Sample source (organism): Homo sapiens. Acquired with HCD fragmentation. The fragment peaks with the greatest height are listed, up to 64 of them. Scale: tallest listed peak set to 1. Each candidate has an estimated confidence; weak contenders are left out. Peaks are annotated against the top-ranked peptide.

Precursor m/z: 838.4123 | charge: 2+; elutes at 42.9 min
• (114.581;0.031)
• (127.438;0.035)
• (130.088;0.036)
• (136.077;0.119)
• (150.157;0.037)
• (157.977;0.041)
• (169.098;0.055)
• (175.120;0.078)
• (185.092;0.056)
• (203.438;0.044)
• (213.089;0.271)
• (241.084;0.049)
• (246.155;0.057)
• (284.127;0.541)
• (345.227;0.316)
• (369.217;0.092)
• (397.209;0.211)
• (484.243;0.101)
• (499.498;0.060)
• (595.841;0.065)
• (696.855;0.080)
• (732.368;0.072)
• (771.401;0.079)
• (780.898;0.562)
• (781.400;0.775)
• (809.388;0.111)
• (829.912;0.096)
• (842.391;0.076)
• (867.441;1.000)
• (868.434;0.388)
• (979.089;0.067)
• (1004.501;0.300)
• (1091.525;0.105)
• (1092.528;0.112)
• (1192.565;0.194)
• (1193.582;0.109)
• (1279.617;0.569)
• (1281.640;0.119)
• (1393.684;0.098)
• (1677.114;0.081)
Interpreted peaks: y1 +R (175.120) | y2 +A (246.155) | y3 +V (345.227) | y7 (867.441) | y8 +H (1004.501) | y9 +S (1091.525) | y10 +T (1192.565) | y11 +S (1279.617) | y12²⁺ +L (696.855) | y13²⁺ +A (732.368) | y14²⁺ +P (780.898) | b2 +DP (213.089) | b3 +A (284.127) | b4 +L (397.209) | b5 +S (484.243) | b8 +TSH (809.388) | a2 (185.092) | a4 (369.217) | precursor-NH3²⁺ (829.912) | internal PA (169.098) | imm Y (136.077) | y14²⁺ M+1 (781.400) | y9 M+1 (1092.528)
Candidate peptides:
- DPALSTSHPFYDVAR | very high
Calculated monoisotopic mass: 1674.8002 Da
Mass error: +5.9 ppm
Intensity explained: 81%
Cleavages seen: 11 of 14
Protein match: Rho GTPase-activating protein 8 (ARHGAP8, P85298)
Protein's organism: Homo sapiens